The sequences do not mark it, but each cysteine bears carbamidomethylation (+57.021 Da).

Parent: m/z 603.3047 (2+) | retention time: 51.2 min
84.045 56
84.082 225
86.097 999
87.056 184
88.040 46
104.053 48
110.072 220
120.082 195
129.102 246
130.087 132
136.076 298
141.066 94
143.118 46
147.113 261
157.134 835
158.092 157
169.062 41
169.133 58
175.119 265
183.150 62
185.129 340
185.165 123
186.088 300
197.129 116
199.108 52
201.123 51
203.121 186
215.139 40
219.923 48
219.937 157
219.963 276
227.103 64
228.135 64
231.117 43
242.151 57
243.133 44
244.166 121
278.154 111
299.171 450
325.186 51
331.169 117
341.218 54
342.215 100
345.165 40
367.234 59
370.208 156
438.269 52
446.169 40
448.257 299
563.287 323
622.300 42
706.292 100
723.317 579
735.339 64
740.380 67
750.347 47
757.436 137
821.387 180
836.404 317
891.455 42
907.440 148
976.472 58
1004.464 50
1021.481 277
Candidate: ALNALCN[+0.9840]GLMK, probability 0.98
Elemental formula: C50H88N14O16S2; Error: +0.4 ppm; Explained intensity: 64%; Cleavages seen: 8 of 10; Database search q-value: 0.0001; Precursor neutral mass: 1204.595 Da; Residues whose order the peaks leave open: A1-L2, G8-L9
Peak labels:
147.113  y1
278.154  y2
448.257  y4
563.287  y5
723.317  y6
836.404  y7
907.440  y8
1021.481  y9
185.129  b2
299.171  b3
370.208  b4
129.102  y1-H2O
130.087  y1-NH3
706.292  y6-NH3
1004.464  y9-NH3
157.134  a2
342.215  a4
158.092  NA-CO internal
186.088  NA internal
228.135  LN internal
446.169  LCN[+0.9840]G internal
84.082  immonium K-NH3
86.097  immonium L/I
87.056  immonium N
104.053  immonium M

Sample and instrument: Source species: Drosophila melanogaster. Experimental condition: material: flight muscle. The sample was digested using trypsin. Fragmentation: HCD; instrument: Q Exactive HF.